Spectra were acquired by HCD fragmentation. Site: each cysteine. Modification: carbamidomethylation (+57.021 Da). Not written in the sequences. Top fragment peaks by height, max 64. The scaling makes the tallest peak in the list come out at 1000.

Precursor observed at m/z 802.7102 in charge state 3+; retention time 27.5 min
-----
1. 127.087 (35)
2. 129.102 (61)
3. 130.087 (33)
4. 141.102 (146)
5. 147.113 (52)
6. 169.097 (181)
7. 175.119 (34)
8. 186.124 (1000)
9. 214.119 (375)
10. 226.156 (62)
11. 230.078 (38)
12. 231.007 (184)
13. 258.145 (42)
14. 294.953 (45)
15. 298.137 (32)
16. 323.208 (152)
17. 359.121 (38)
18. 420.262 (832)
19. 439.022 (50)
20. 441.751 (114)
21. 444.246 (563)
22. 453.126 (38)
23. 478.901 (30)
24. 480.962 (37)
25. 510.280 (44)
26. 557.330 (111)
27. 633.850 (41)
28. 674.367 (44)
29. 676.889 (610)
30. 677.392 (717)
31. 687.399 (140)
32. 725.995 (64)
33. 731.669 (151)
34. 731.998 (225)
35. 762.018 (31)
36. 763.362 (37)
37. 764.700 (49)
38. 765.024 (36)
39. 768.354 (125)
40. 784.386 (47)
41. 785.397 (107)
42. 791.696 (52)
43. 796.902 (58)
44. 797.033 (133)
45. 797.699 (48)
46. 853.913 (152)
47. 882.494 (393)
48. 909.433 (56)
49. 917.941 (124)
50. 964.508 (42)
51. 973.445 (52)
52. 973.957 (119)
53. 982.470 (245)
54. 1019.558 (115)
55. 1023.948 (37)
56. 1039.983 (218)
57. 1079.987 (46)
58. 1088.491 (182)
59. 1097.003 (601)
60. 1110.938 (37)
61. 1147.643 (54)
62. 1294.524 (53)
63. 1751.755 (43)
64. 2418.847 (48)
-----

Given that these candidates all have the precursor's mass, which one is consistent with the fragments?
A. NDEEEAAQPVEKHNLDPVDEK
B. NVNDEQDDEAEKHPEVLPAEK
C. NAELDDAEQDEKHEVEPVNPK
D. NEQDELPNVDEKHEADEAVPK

B fits best. The number of matched b and y ions is 3 for A, 15 for B, 1 for C and 1 for D.

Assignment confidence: firm, 99%
Explained peaks: {"y1": 147.113, "y4": 444.246, "y5": 557.330, "y8": 882.494, "y8++": 441.751, "y9": 1019.558, "y9++": 510.280, "y10": 1147.643, "y12++": 674.367, "y15++": 853.913, "y16++": 917.941, "y17++": 982.470, "y18++": 1039.983, "y19++": 1097.003, "y19+++": 731.669, "b2": 214.119, "y1-H2O": 129.102, "y1-NH3": 130.087, "y2-H2O": 258.145, "y16-NH3++": 909.433, "y17-NH3++": 973.957, "y19-NH3++": 1088.491, "a2": 186.124, "precursor-NH3+++": 797.033, "internal PA-CO": 141.102, "internal PA": 169.097, "internal ND": 230.078, "internal NDE": 359.121, "y19+++ 13C": 731.998}